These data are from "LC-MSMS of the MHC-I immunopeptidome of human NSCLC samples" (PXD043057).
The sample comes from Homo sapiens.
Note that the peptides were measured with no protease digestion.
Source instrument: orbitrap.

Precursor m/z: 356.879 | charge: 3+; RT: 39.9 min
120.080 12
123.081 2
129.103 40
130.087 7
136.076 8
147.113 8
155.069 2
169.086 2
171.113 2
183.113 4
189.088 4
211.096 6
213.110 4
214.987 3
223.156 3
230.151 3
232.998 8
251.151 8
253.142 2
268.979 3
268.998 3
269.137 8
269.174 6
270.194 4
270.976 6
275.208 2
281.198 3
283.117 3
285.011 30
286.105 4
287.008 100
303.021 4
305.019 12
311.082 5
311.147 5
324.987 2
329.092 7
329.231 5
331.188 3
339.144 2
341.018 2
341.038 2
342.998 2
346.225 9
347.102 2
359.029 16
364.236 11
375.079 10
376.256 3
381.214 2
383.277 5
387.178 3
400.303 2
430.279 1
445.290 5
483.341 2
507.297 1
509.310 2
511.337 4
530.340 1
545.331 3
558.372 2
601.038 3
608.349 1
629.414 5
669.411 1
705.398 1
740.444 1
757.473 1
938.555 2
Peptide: HLIPTMTKK
Confidence: good, 90%
Formula: C48H85N13O12S
Calculated mass: 1067.6161 Da
Intensity explained: 21%
Bonds covered: 7 of 8
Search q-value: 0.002
Protein: Protein FAM136A (FAM136A, Q96C01)
Organism: Homo sapiens
Fragment assignments: 129.103 y(1)-18; 130.087 y(1)-17; 147.113 y(1); 223.156 a(2); 251.151 b(2); 275.208 y(2); 346.225 b(3)-18; 364.236 b(3); 376.256 y(3); 507.297 y(4); 608.349 y(5); 705.398 y(6)